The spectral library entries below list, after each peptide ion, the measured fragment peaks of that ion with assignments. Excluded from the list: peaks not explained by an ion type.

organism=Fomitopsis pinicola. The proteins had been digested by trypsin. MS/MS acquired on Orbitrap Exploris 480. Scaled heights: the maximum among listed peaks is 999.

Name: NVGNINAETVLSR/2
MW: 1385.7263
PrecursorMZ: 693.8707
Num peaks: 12
175.1200 120 y1
186.1233 999 a2
214.1195 303 b2
385.1836 121 b4
575.3565 140 y5
704.3896 175 y6
775.4338 330 y7
889.4722 688 y8
1002.5567 274 y9
1116.6106 178 y10
1156.5786 203 y11-NH3
1173.6217 938 y11
ID confidence: 0.99

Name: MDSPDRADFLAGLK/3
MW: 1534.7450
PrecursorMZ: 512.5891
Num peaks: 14
120.0806 756 immonium F
129.1021 910 y1-H2O
130.0861 577 y1-NH3
147.1128 999 y1
219.0806 366 a2
247.0757 487 b2
260.1969 283 y2
317.2188 367 y3
388.2539 259 y4
495.7913 319 y9++
601.8330 635 y11++
645.3476 912 y12++
693.8527 196 y13-H2O++
702.8615 886 y13++
ID confidence: 0.99